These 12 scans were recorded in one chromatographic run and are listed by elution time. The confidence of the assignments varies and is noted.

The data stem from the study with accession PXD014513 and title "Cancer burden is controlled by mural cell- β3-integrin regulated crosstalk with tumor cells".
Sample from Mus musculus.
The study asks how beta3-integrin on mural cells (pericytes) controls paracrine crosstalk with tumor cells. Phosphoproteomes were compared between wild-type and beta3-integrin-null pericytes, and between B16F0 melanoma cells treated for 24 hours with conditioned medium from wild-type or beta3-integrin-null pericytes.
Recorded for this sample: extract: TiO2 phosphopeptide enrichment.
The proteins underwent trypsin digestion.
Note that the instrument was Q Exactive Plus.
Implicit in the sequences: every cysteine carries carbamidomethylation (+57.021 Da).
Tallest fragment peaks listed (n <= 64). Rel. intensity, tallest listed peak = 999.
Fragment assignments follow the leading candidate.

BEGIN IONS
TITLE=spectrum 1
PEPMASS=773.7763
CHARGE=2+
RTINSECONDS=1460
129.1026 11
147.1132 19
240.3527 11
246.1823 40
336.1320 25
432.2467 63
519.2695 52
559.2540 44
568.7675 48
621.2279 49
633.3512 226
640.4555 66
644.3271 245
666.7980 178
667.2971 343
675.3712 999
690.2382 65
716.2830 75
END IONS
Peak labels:
y1-H2O: 129.1026
y1: 147.1132
y2: 246.1823
b3-NH3: 336.1320
y4: 432.2467
y6: 644.3271
Leading candidate: QSHS[Phospho]ESS[Phospho]PDGEVK
Estimated probability: 25%
Other candidates: QS[Phospho]HSESS[Phospho]PDGEVK 25%; QSHSES[Phospho]S[Phospho]PDGEVK 20%; QSHS[Phospho]ES[Phospho]SPDGEVK 5%; something unlisted 25%
Localization is not certain.
Precursor neutral mass: 1545.538 Da

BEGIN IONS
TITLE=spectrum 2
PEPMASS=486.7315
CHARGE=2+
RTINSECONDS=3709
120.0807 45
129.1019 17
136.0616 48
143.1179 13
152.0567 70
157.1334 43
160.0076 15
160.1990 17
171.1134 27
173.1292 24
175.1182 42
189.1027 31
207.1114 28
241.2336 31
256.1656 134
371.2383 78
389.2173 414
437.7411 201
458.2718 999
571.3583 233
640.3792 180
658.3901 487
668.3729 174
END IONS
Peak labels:
F immonium: 120.0807
y1: 175.1182
y3: 371.2383
precursor-H3PO4²⁺: 437.7411
y4: 458.2718
y5: 571.3583
y6-H2O: 640.3792
y6: 658.3901
Leading candidate: S[Phospho]FSISPVR
Estimated probability: 98%
Explained intensity: 68%
Taxon: Mus musculus
Precursor neutral mass: 971.448 Da

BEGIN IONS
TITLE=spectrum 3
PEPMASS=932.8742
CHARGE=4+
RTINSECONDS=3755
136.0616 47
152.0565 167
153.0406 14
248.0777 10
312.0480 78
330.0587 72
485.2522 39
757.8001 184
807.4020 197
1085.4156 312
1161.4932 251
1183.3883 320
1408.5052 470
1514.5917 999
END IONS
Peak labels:
y3: 485.2522
y12²⁺: 757.8001
b11-H3PO4: 1085.4156
b11: 1183.3883
b14: 1408.5052
y12: 1514.5917
Leading candidate: ARADGDS[Phospho]DAEDPGAPPEAVGAGQPEDEEDDAEYFR
Estimated probability: 60%
Other candidates: something unlisted 40%
Precursor neutral mass: 3727.468 Da

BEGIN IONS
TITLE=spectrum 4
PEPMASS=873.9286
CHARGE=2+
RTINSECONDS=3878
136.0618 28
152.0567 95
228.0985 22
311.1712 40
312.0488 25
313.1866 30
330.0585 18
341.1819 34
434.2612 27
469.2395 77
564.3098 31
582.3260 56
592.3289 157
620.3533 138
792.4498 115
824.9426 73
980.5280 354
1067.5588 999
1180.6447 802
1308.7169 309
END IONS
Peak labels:
b3-H3PO4: 228.0985
b4-H3PO4: 341.1819
y4: 434.2612
b5-H3PO4: 469.2395
b6-H3PO4: 582.3260
y6: 592.3289
y8: 792.4498
precursor-H3PO4²⁺: 824.9426
y10: 980.5280
y11: 1067.5588
y12: 1180.6447
y13: 1308.7169
Leading candidate: TGS[Phospho]LQLSSTSIGTSSLK
Estimated probability: 55%
Other candidates: T[Phospho]GSLQLSSTSIGTSSLK 40%
Localization is not certain.
Taxon: Mus musculus
Precursor neutral mass: 1745.843 Da

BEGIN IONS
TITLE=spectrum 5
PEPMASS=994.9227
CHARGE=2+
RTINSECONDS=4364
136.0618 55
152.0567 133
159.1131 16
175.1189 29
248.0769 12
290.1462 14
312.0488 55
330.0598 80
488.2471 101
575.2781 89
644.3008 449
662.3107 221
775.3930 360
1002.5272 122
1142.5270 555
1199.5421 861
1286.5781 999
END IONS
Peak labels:
y1: 175.1189
y2: 290.1462
y5: 644.3008
y9: 1142.5270
y10: 1199.5421
y11: 1286.5781
Leading candidate: S[Phospho]TSFSLSGPSWQPQEDR
Estimated probability: 35%
Other candidates: STSFS[Phospho]LSGPSWQPQEDR 20%; STS[Phospho]FSLSGPSWQPQEDR 20%; ST[Phospho]SFSLSGPSWQPQEDR 10%
Localization is not certain.
Taxon: Mus musculus
Precursor neutral mass: 1987.831 Da

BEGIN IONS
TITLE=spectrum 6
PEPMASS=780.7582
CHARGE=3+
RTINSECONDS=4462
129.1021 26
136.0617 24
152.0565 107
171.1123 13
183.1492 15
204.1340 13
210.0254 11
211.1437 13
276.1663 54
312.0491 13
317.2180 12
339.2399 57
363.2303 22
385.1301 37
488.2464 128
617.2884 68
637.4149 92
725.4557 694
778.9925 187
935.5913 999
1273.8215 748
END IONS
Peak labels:
y1-H2O: 129.1021
b2: 171.1123
internal PL-CO: 183.1492
y2: 204.1340
internal PL: 211.1437
y3: 317.2180
internal PLK: 339.2399
y7²⁺: 363.2303
b7: 617.2884
y12²⁺: 637.4149
y7: 725.4557
y15²⁺: 778.9925
y9: 935.5913
y12: 1273.8215
Leading candidate: IGSGNSTS[Phospho]PSVPLKPLPPLTLGK
Estimated probability: 75%
Other candidates: IGSGNS[Phospho]TSPSVPLKPLPPLTLGK 5%; IGS[Phospho]GNSTSPSVPLKPLPPLTLGK 5%; something unlisted 15%
Localization is not certain.
Taxon: Mus musculus
Precursor neutral mass: 2339.253 Da

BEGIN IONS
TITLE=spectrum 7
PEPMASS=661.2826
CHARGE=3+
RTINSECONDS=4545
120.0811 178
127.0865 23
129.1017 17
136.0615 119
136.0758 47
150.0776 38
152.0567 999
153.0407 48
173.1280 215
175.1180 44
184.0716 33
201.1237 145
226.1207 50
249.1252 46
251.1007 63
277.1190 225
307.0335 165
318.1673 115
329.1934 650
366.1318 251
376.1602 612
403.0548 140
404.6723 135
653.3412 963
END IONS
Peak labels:
F immonium: 120.0811
Y immonium: 136.0758
a2: 173.1280
y1: 175.1180
b2: 201.1237
internal FE-CO: 249.1252
internal FE: 277.1190
y3: 329.1934
internal SDY: 366.1318
y7²⁺: 376.1602
y8²⁺: 404.6723
y7-H3PO4: 653.3412
Leading candidate: ISDYFEFAGGSGPGTS[Phospho]PGR
Estimated probability: 85%
Other candidates: ISDYFEFAGGSGPGT[Phospho]SPGR 5%
Localization is not certain.
Explained intensity: 66%
Taxon: Mus musculus
Precursor neutral mass: 1980.826 Da

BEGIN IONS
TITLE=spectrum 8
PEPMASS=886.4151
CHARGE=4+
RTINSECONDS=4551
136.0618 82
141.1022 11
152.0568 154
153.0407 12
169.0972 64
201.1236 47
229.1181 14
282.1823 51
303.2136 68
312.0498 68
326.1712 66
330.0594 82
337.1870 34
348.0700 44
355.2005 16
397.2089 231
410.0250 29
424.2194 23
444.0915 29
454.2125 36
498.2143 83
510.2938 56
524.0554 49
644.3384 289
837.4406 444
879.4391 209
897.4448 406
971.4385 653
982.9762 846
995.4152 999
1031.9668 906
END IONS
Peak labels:
internal PA-CO: 141.1022
internal PA: 169.0972
a2: 201.1236
b2: 229.1181
internal LPA: 282.1823
y2: 303.2136
b3: 326.1712
internal PGVT: 355.2005
b4: 397.2089
internal PPMQ: 454.2125
y8²⁺: 498.2143
b5: 510.2938
y5: 644.3384
y8-H3PO4: 897.4448
y18-H3PO4²⁺: 982.9762
y8: 995.4152
y18²⁺: 1031.9668
Leading candidate: DLPAIPGVTSPTSDEPPMQASQSQLPSS[Phospho]PEDKR
Estimated probability: 75%
Other candidates: DLPAIPGVTSPTSDEPPMQASQSQLPS[Phospho]SPEDKR 15%
Localization is not certain.
Taxon: Mus musculus
Precursor neutral mass: 3541.631 Da

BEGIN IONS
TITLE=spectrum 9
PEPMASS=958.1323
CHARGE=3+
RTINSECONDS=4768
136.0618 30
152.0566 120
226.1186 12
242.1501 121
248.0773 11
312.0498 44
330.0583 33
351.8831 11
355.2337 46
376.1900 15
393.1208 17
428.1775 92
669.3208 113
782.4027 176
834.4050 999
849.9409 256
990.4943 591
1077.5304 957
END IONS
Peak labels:
internal QP: 226.1186
b2: 242.1501
b3: 355.2337
y3: 376.1900
internal PDSQ: 428.1775
b7: 782.4027
y9: 834.4050
y19²⁺: 849.9409
y11: 990.4943
y12: 1077.5304
Leading candidate: IQIPDSQPQS[Phospho]PGPLGSLSGVGSSGGLSNR
Estimated probability: 90%
Explained intensity: 90%
Taxon: Mus musculus
Precursor neutral mass: 2871.375 Da

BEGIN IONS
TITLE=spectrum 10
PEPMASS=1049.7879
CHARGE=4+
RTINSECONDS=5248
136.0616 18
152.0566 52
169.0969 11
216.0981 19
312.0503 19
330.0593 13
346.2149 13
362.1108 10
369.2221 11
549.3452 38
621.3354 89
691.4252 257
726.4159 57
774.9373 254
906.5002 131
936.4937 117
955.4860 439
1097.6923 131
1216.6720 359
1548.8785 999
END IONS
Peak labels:
internal PA: 169.0969
b2: 216.0981
y6²⁺: 346.2149
internal PPS[Phospho]: 362.1108
y3: 369.2221
y10²⁺: 549.3452
internal PQGPLQ: 621.3354
y6: 691.4252
y13²⁺: 726.4159
y14²⁺: 774.9373
y17-H3PO4²⁺: 906.5002
y17²⁺: 955.4860
y10: 1097.6923
y23-H3PO4²⁺: 1216.6720
y14: 1548.8785
Leading candidate: SQPEPAETPSTLLPAFPQGPLQPPS[Phospho]PPPCPPVIPPKPPR
Estimated probability: 60%
Other candidates: something unlisted 40%
Precursor neutral mass: 4195.122 Da

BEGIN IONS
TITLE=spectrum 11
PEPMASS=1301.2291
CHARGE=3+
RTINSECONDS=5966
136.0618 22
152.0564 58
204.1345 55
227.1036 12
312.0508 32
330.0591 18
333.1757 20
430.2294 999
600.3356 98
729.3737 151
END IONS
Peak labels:
y2: 204.1345
internal PE: 227.1036
y3: 333.1757
y4: 430.2294
y6: 600.3356
y7: 729.3737
Leading candidate: RPPGDVLETFNFLENADDS[Phospho]DEEENDMIEGIPEGK
Estimated probability: 45%
Other candidates: RPPGDVLET[Phospho]FNFLENADDSDEEENDMIEGIPEGK 15%; something unlisted 40%
Localization is not certain.
Precursor neutral mass: 3900.665 Da

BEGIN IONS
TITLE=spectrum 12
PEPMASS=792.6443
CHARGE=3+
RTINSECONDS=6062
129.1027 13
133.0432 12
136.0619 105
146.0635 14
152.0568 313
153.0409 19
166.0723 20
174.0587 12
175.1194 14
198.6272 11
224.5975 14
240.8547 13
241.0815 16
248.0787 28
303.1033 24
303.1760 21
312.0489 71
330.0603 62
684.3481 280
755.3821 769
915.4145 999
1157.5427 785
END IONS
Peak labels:
C(cam) immonium: 133.0432
a1: 146.0635
b1: 174.0587
y1: 175.1194
b2: 303.1033
y2: 303.1760
y5: 684.3481
y6: 755.3821
y7: 915.4145
y9: 1157.5427
Leading candidate: [Acetyl]-MEES[Phospho]DDDFKELCASFFQR
Estimated probability: 90%
Explained intensity: 81%
Taxon: Mus musculus
Precursor neutral mass: 2374.911 Da